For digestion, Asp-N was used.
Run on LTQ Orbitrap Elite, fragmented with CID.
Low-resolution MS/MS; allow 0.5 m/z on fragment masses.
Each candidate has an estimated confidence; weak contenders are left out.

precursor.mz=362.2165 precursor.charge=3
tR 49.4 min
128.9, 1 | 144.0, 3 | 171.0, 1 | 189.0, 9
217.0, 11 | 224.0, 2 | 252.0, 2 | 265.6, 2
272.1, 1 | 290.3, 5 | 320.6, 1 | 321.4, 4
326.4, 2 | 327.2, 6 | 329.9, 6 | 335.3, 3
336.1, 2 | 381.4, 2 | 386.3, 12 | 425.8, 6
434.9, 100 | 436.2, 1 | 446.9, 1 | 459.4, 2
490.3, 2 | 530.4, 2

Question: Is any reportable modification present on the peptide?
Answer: No modifications to list.

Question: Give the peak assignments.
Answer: y5 = 530.4 | y5(2+) = 265.6 | y6(2+) = 329.9 | y7(2+) = 386.3 | y8(2+) = 434.9 | y8(3+) = 290.3 | b2 = 217.0 | a2 = 189.0

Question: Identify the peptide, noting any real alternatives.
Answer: DTPIQAAKLK, 0.99

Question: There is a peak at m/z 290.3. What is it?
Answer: That peak, m/z 290.3, is y8(3+): the last 8 residues (PIQAAKLK), charge 3+.

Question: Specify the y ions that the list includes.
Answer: y5, y6, y7 and y8.